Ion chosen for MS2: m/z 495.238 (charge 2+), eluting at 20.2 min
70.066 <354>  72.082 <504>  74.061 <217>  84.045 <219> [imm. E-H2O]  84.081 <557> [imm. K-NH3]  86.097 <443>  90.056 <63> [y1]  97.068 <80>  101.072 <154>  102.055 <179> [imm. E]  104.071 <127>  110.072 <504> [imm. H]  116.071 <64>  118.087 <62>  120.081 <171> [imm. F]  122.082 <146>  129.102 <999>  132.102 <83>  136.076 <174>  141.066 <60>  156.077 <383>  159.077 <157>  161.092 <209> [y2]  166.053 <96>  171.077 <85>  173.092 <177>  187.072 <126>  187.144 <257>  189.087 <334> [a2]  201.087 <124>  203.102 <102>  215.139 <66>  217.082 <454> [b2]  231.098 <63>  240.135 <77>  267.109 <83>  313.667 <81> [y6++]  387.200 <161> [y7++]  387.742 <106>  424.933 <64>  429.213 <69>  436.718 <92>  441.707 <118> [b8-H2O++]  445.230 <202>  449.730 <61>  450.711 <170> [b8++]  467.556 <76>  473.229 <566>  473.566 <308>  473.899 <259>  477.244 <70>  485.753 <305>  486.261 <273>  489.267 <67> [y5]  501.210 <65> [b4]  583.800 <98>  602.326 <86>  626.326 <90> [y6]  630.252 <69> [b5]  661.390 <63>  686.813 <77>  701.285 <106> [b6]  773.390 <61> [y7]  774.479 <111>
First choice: SEFHEAKAA, 99%
Elemental formula: C43H64N12O15
Calculated mass: 988.4614 Da
Share of listed intensity explained: 31%
Cleavages seen: 7 of 8
Protein: Neurite extension and migration factor (NEXMIF, Q5QGS0)
Protein positions: 774-782
Residues the ladder does not order: S1-E2

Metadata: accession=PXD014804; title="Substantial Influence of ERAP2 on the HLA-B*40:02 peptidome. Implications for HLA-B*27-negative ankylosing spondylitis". Sample species: Homo sapiens. Conditions of this sample: strain: HMy2.C1R transfected with HLA-B*40:02; material: B lymphoblastoid cells; extract: HLA class I-bound peptides (W6/32 immunoaffinity, acid elution). Prep note: protease digestion skipped. Tandem mass spectra were obtained on Q Exactive by means of HCD fragmentation.